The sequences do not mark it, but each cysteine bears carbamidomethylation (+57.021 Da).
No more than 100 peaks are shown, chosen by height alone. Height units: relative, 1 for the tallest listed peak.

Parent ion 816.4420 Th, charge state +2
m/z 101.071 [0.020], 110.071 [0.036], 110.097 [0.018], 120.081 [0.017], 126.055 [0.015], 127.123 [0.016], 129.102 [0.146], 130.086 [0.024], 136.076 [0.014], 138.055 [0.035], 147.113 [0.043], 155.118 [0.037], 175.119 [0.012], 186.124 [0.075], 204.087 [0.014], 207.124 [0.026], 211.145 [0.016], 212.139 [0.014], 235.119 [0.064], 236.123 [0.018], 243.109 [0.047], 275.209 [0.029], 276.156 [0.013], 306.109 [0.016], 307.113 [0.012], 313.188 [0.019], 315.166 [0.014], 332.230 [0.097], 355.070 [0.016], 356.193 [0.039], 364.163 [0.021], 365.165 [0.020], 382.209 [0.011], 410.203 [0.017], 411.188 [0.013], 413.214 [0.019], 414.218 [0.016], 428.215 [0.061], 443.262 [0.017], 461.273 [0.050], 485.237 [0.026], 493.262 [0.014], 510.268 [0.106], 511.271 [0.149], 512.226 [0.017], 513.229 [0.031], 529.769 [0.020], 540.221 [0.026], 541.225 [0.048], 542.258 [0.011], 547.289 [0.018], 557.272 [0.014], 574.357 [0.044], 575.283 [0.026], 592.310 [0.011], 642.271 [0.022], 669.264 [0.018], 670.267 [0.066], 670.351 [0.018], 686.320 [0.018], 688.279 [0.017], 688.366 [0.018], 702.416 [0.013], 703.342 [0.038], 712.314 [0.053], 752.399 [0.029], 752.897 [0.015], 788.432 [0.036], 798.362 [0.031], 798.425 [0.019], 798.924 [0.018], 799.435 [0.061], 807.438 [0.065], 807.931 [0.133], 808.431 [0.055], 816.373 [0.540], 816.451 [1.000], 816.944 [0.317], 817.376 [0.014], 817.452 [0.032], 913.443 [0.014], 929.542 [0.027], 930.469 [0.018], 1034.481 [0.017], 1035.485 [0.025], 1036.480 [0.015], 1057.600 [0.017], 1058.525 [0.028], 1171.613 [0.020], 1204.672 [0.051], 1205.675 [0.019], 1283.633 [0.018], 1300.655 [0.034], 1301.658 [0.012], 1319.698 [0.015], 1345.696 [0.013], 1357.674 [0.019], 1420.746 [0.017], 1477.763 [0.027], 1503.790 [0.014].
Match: (+26)-KGTDFQLNQLEGKK
Estimated confidence: 0.80
Other contenders: nothing close
Neutral mass: 1630.869 Da
Ion assignments: 147.11 = y1, 275.21 = y2, 332.23 = y3, 461.27 = y4, 574.36 = y5, 702.42 = y6, 929.54 = y8, 1057.60 = y9, 1204.67 = y10, 1319.70 = y11, 1420.75 = y12, 1477.76 = y13, 155.12 = b1, 212.14 = b2, 313.19 = b3, 428.22 = b4, 575.28 = b5, 703.34 = b6, 930.47 = b8, 1058.53 = b9, 529.77 = b9++, 1171.61 = b10, 1300.66 = b11, 1357.67 = b12, 129.10 = y1-H2O, 130.09 = y1-NH3, 443.26 = y4-H2O, 799.44 = y7-NH3, 410.20 = b4-H2O, 411.19 = b4-NH3, 557.27 = b5-H2O, 686.32 = b6-NH3, 913.44 = b8-NH3, 1283.63 = b11-NH3, 127.12 = a1, 547.29 = a5, 807.44 = precursor-H2O++, 807.93 = precursor-NH3++, 186.12 = GK internal, 243.11 = NQ internal, 315.17 = EGK internal, 356.19 = QLN internal, 485.24 = NQLE internal, 101.07 = imm. Q, 120.08 = imm. F, 808.43 = precursor-NH3++ isotope, 1205.68 = y10 isotope, 1301.66 = b11 isotope

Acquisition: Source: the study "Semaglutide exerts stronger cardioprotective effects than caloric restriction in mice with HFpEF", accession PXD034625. Sample species: Mus musculus. Sample conditions: material: blood plasma. The enzyme used for digestion was trypsin. Fragmentation = HCD.